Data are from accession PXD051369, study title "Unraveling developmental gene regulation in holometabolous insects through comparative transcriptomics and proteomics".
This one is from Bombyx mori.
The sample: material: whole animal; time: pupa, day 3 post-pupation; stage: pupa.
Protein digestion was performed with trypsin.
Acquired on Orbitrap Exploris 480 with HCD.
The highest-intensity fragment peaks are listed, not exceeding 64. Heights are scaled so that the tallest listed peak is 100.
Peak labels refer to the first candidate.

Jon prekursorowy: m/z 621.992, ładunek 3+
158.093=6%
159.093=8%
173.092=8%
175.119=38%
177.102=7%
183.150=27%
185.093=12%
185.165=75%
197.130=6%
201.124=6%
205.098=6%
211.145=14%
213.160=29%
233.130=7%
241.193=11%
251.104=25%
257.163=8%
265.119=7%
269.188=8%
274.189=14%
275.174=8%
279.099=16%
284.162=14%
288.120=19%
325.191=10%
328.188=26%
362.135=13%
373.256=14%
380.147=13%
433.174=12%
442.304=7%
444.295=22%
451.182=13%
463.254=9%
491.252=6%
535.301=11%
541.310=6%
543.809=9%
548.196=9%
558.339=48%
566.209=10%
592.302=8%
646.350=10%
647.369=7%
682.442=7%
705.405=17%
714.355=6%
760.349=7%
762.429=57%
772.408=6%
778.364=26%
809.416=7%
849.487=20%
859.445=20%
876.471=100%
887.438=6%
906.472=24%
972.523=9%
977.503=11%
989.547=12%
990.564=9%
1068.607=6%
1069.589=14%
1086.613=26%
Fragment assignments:
* 175.119 = y_1
* 274.189 = y_2
* 373.256 = y_3
* 444.295 = y_4
* 558.339 = y_5
* 705.405 = y_6
* 762.429 = y_7
* 876.471 = y_8
* 989.547 = y_9
* 1086.613 = y_10
* 543.809 = y_10^2
* 213.160 = b_2
* 328.188 = b_3
* 491.252 = b_4
* 592.302 = b_5
* 778.364 = b_7
* 158.093 = y_1-NH3
* 257.163 = y_2-NH3
* 541.310 = y_5-NH3
* 859.445 = y_8-NH3
* 972.523 = y_9-NH3
* 1069.589 = y_10-NH3
* 535.301 = y_10-NH3^2
* 760.349 = b_7-H2O
* 185.165 = a_2
* 463.254 = a_4
* 173.092 = internal TA
* 177.102 = internal GF-CO
* 183.150 = internal PL-CO
* 205.098 = internal GF
* 211.145 = internal PL
* 251.104 = internal DY-CO
* 265.119 = internal YT
* 279.099 = internal DY
* 288.120 = internal TAD
* 325.191 = internal PLN
* 362.135 = internal DYT-H2O
* 380.147 = internal DYT
* 451.182 = internal DYTA
Peptide: IVDYTADPLNGFNAVVR
Assignment confidence: 99%
Molecular formula: C84H130N22O26
Calculated monoisotopic mass: 1862.9527 Da
Share of listed intensity explained: 77%
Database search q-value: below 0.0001
Protein: Larval cuticle protein (100101156, Q2F5V5)
Location: 75-91
Observed mass: 1862.954 Da